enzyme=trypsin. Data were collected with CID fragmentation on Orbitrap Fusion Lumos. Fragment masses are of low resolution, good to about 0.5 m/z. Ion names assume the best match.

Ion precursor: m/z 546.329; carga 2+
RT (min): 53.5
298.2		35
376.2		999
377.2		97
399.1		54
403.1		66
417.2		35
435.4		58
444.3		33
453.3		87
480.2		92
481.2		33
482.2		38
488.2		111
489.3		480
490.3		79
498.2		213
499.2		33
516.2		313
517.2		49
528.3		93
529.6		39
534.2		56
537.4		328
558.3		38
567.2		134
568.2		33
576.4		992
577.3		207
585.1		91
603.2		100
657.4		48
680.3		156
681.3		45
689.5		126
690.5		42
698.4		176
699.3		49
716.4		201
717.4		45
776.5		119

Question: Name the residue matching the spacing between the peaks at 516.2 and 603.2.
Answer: The distance between the peaks is 87.0, which fits the residue mass of serine (S), 87.0.

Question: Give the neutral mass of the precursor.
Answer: Take the m/z, subtract 1.00728, multiply what remains by 2, and you get 1090.643 Da.

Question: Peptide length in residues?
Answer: Length: 8 residues.

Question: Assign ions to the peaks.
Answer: b(3)-H2O 298.2, y(1) 376.2, y(1) isotope 377.2, b(4) 403.1, y(6)^2 453.3, y(2) 489.3, y(2) isotope 490.3, b(5)-H2O 498.2, b(5)-H2O isotope 499.2, b(5) 516.2, b(5) isotope 517.2, precursor-H2O^2 537.4, y(3)-H2O 558.3, y(3) 576.4, y(3) isotope 577.3, b(6) 603.2, y(4) 689.5, y(4) isotope 690.5, b(7)-H2O 698.4, b(7)-H2O isotope 699.3, b(7) 716.4, b(7) isotope 717.4, y(5) 776.5

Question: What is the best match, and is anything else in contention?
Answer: {"VSESLSLK(tmt)": "99%"}

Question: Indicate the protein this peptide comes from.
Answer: Alpha-2-macroglobulin (A2M, Q7SIH1, Bos taurus), residues 964 to 971.

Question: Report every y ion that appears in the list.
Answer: y1, y2, y3, y4, y5 and y6.

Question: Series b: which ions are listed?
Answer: b4, b5, b6 and b7.